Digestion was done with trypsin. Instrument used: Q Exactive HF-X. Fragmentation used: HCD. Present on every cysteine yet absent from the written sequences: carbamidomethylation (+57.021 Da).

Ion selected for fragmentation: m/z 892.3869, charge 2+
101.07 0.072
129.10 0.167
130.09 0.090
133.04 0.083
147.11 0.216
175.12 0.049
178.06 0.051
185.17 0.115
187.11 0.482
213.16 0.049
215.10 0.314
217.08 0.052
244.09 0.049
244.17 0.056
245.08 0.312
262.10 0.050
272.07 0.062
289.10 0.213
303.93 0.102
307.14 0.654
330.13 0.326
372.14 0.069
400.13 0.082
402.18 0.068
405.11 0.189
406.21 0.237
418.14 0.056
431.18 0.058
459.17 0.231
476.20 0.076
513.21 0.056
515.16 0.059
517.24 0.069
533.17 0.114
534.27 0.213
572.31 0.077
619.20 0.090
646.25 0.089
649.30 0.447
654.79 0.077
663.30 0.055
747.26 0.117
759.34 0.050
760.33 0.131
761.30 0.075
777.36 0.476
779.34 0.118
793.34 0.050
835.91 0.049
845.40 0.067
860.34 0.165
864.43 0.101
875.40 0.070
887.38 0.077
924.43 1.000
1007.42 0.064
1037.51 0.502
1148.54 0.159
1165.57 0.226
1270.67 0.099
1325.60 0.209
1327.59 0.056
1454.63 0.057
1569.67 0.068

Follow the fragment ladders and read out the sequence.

A precursor at m/z 892.3869 with charge 2+ means a neutral mass of 1782.759 Da.

The y ladder begins at 19.018 (water plus a proton) and is read from the C-terminus:
y1 147.11: +128.09 = K
y2 307.14: +160.03 = C(+57.02)
y3 406.21: +99.07 = V
y4 534.27: +128.06 = Q
y5 649.30: +115.03 = D
y6 777.36: +128.06 = Q
y7 924.43: +147.07 = F
y8 1037.51: +113.08 = L/I
y9 1165.57: +128.06 = Q
y10 1325.60: +160.03 = C(+57.02)
y11 1454.63: +129.03 = E
y12 1569.67: +115.04 = D
From the end of the y ladder to the whole peptide (MH+): 214.10 = tentatively D + V, order unknown

b ladder (N-terminus first), start = proton (1.007):
b2 215.10: +214.09 = tentatively D + V, order unknown
b3 330.13: +115.03 = D
b4 459.17: +129.04 = E
b5 619.20: +160.03 = C(+57.02)
b6 747.26: +128.06 = Q
b7 860.34: +113.08 = L/I
b8 1007.42: +147.08 = F

Partial sequence: [214.09 Da]DECQLFQDQVCK. Any L could be I.

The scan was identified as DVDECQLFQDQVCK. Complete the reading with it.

DV weighs 214.095, for the gap of 214.09.
The whole peptide comes to 1782.755 Da, against 1782.759 measured.

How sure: 99%
Matched peaks:
mz,ion
924.43,y7
307.14,y2
1037.51,y8
187.11,a2
777.36,y6
649.30,y5
330.13,b3
215.10,b2
245.08,DE internal
406.21,y3
459.17,b4
1165.57,y9
147.11,y1
289.10,CQ internal
534.27,y4
1325.60,y10
405.11,DEC internal
129.10,y1-H2O
860.34,b7
1148.54,y9-NH3
760.33,y6-NH3
747.26,b6
533.17,DECQ internal
619.20,b5
130.09,y1-NH3
133.04,imm(C(cam))
400.13,ECQ-H2O internal
654.79,y10-NH3(2+)
101.07,imm(Q)
517.24,y4-NH3
1569.67,y12
402.18,CQL internal
1007.42,b8
431.18,a4
1454.63,y11
418.14,ECQ internal
663.30,y10(2+)
217.08,DE-CO internal
759.34,y6-H2O
244.09,QD internal